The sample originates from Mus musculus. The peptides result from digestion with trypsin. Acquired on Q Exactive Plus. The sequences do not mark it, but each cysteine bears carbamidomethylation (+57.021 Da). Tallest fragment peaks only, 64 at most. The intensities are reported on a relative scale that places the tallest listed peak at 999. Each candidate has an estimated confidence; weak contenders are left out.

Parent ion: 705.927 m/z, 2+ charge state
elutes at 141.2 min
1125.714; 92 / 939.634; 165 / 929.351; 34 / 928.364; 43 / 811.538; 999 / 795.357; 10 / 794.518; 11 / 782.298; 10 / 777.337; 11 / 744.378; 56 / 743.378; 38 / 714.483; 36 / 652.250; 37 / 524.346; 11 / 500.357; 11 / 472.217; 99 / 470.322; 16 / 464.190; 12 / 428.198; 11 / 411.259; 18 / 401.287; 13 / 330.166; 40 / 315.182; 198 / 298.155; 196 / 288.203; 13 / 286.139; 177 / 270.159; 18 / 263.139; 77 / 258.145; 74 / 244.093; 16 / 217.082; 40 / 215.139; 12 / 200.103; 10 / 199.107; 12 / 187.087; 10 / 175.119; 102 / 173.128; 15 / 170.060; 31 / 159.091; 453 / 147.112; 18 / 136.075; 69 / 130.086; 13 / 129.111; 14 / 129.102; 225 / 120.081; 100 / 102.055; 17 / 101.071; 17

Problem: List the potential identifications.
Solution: DGIWKPTLVILR
Posterior probability: 99%

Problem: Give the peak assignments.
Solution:
159.091 → imm. W
175.119 → y(1)
199.107 → int. PT
215.139 → int. TL
258.145 → a(3)
286.139 → b(3)
288.203 → y(2)
315.182 → int. WK
401.287 → y(3)
411.259 → int. PTLV
470.322 → y(8)++
472.217 → b(4)
500.357 → y(4)
524.346 → int. PTLVI
714.483 → y(6)
794.518 → y(7)-NH3
811.538 → y(7)
939.634 → y(8)
1125.714 → y(9)

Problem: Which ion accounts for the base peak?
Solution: Peak at m/z 811.538, assigned y(7): the last 7 residues (PTLVILR), charge 1+.